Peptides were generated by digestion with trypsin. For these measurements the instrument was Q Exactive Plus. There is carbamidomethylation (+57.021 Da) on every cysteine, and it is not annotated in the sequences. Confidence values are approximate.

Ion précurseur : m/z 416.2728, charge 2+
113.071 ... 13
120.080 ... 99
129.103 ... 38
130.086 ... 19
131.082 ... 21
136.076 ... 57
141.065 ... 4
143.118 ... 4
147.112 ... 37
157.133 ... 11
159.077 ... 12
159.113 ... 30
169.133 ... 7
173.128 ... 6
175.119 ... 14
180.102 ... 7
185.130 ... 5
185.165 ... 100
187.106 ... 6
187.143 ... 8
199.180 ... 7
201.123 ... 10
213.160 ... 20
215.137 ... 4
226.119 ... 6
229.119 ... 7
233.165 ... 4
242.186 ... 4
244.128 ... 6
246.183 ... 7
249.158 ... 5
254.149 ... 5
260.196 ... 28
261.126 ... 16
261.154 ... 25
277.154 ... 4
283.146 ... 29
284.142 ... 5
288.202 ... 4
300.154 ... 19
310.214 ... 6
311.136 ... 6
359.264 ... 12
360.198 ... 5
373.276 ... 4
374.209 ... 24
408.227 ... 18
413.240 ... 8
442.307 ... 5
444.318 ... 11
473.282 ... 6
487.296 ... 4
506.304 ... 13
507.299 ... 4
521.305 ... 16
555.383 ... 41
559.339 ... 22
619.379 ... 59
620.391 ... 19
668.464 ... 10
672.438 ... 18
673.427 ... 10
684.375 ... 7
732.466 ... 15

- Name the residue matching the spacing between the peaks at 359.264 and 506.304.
  A residue mass of 147.035, that of methionine (M) with oxidation, matches the observed gap of 147.040.

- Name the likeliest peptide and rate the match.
  VIIM[+15.9949]LVK
Chance of being right: 99%

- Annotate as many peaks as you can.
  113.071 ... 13 [unassigned]
120.080 ... 99 [unassigned]
129.103 ... 38 [y1-18]
130.086 ... 19 [y1-17]
131.082 ... 21 [unassigned]
136.076 ... 57 [unassigned]
141.065 ... 4 [unassigned]
143.118 ... 4 [unassigned]
147.112 ... 37 [y1]
157.133 ... 11 [unassigned]
159.077 ... 12 [unassigned]
159.113 ... 30 [unassigned]
169.133 ... 7 [unassigned]
173.128 ... 6 [unassigned]
175.119 ... 14 [unassigned]
180.102 ... 7 [unassigned]
185.130 ... 5 [unassigned]
185.165 ... 100 [a2]
187.106 ... 6 [unassigned]
187.143 ... 8 [unassigned]
199.180 ... 7 [unassigned]
201.123 ... 10 [unassigned]
213.160 ... 20 [b2]
215.137 ... 4 [unassigned]
226.119 ... 6 [unassigned]
229.119 ... 7 [unassigned]
233.165 ... 4 [unassigned]
242.186 ... 4 [unassigned]
244.128 ... 6 [unassigned]
246.183 ... 7 [y2]
249.158 ... 5 [unassigned]
254.149 ... 5 [unassigned]
260.196 ... 28 [unassigned]
261.126 ... 16 [unassigned]
261.154 ... 25 [unassigned]
277.154 ... 4 [unassigned]
283.146 ... 29 [unassigned]
284.142 ... 5 [unassigned]
288.202 ... 4 [unassigned]
300.154 ... 19 [unassigned]
310.214 ... 6 [unassigned]
311.136 ... 6 [unassigned]
359.264 ... 12 [y3]
360.198 ... 5 [int(M[+15.9949]LV)]
373.276 ... 4 [unassigned]
374.209 ... 24 [int(IIM[+15.9949])]
408.227 ... 18 [unassigned]
413.240 ... 8 [unassigned]
442.307 ... 5 [unassigned]
444.318 ... 11 [unassigned]
473.282 ... 6 [b4]
487.296 ... 4 [int(IIM[+15.9949]L)]
506.304 ... 13 [y4]
507.299 ... 4 [unassigned]
521.305 ... 16 [unassigned]
555.383 ... 41 [y5-64]
559.339 ... 22 [unassigned]
619.379 ... 59 [y5]
620.391 ... 19 [unassigned]
668.464 ... 10 [unassigned]
672.438 ... 18 [unassigned]
673.427 ... 10 [unassigned]
684.375 ... 7 [unassigned]
732.466 ... 15 [y6]

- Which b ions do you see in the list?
  b2 and b4.

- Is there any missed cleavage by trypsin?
  Zero missed sites.